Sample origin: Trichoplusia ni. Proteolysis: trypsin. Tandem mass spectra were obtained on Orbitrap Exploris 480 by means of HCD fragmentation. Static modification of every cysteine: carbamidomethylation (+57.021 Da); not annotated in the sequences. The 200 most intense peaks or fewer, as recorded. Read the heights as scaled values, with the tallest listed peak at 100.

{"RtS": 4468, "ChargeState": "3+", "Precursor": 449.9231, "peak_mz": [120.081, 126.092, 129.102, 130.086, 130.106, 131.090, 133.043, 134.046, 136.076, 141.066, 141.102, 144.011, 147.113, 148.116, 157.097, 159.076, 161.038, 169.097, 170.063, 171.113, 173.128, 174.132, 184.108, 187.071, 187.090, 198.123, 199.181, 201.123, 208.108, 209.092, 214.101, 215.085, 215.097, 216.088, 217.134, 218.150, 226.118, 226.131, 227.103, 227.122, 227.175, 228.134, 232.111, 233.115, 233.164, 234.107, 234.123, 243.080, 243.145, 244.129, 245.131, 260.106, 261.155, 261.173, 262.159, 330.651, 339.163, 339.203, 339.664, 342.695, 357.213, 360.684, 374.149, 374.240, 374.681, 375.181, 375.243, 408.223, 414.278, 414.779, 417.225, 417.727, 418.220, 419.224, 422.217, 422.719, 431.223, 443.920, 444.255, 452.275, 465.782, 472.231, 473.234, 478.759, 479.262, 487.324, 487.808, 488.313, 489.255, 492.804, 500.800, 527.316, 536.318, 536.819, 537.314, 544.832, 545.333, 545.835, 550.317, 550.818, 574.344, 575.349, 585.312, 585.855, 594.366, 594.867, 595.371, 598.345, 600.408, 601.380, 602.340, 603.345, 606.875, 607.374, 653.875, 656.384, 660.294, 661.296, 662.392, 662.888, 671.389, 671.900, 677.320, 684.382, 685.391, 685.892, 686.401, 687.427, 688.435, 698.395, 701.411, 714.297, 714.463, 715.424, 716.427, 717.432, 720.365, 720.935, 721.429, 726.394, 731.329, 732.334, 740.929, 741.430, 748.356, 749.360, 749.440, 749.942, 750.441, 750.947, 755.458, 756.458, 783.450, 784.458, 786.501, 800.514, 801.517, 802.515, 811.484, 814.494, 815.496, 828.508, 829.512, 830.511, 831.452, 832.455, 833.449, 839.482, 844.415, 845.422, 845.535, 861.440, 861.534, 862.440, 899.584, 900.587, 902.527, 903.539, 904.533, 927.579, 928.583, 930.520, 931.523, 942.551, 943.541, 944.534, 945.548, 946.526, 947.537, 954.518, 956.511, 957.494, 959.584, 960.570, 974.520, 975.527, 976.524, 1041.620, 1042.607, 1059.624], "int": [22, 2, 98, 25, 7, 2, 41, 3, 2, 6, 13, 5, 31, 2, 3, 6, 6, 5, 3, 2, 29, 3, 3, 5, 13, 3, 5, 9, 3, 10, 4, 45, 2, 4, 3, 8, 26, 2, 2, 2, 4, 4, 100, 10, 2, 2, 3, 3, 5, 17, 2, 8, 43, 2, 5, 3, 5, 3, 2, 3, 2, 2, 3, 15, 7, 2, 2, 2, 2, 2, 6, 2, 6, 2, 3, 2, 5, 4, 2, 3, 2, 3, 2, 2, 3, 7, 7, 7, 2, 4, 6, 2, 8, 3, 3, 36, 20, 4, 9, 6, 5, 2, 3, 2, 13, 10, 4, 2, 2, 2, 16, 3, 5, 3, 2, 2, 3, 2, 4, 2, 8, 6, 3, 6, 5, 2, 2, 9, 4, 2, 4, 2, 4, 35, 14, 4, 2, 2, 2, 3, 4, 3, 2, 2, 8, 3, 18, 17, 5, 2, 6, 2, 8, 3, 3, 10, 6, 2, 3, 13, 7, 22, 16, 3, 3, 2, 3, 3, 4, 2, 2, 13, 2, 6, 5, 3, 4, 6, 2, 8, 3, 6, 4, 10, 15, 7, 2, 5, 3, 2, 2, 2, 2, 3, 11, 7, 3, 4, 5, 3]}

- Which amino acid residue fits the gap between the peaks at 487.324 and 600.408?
  A residue mass of 113.084, that of leucine or isoleucine (L/I), matches the observed gap of 113.084.

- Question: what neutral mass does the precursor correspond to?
  Result 1346.747 Da; calc: (m/z − 1.00728) × 3.

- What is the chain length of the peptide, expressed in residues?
  It has 11 residues.

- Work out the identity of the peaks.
  147.113 = y(1) | 261.155 = y(2) | 374.240 = y(3) | 487.324 = y(4) | 600.408 = y(5) | 414.278 = y(7)++ | 487.808 = y(8)++ | 544.832 = y(9)++ | 594.366 = y(10)++ | 260.106 = b(2) | 374.149 = b(3) | 677.320 = b(5) | 339.163 = b(5)++ | 748.356 = b(6) | 374.681 = b(6)++ | 861.440 = b(7) | 431.223 = b(7)++ | 974.520 = b(8) | 129.102 = y(1)-H2O | 130.086 = y(1)-NH3 | 243.145 = y(2)-H2O | 244.129 = y(2)-NH3 | 357.213 = y(3)-NH3 | 536.318 = y(9)-NH3++ | 585.855 = y(10)-NH3++ | 660.294 = b(5)-NH3 | 330.651 = b(5)-NH3++ | 731.329 = b(6)-NH3 | 844.415 = b(7)-NH3 | 422.217 = b(7)-H2O++ | 956.511 = b(8)-H2O | 957.494 = b(8)-NH3 | 478.759 = b(8)-H2O++ | 133.043 = a(1) | 232.111 = a(2) | 720.365 = a(6) | 833.449 = a(7) | 946.526 = a(8) | 443.920 = prec-H2O+++ | 199.181 = int. LI-CO | 227.175 = int. LI | 228.134 = int. IN | 418.220 = int. NFR | 489.255 = int. NFRA | 120.081 = immonium F | 130.106 = y(1)-H2O isotope | 131.090 = y(1)-NH3 isotope | 134.046 = a(1) isotope | 148.116 = y(1) isotope | 233.115 = a(2) isotope | 245.131 = y(2)-NH3 isotope | 262.159 = y(2) isotope | 339.664 = b(5)++ isotope | 375.181 = b(6)++ isotope | 375.243 = y(3) isotope | 414.779 = y(7)++ isotope | 419.224 = int. NFR isotope | 422.719 = b(7)-H2O++ isotope | 444.255 = prec-H2O+++ isotope | 479.262 = b(8)-H2O++ isotope | 488.313 = y(8)++ isotope | 536.819 = y(9)-NH3++ isotope | 545.333 = y(9)++ isotope | 545.835 = y(9)++ 2nd isotope | 594.867 = y(10)++ isotope | 595.371 = y(10)++ 2nd isotope | 661.296 = b(5)-NH3 isotope | 732.334 = b(6)-NH3 isotope | 749.360 = b(6) isotope | 845.422 = b(7)-NH3 isotope | 862.440 = b(7) isotope | 947.537 = a(8) isotope | 975.527 = b(8) isotope | 976.524 = b(8) 2nd isotope

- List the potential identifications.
  1. CVNFRALIINK	99%

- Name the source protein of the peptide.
  Eukaryotic translation initiation factor 4 gamma 3 isoform X1 (LOC113495640, A0A7E5VPR5), residues 1088 to 1098.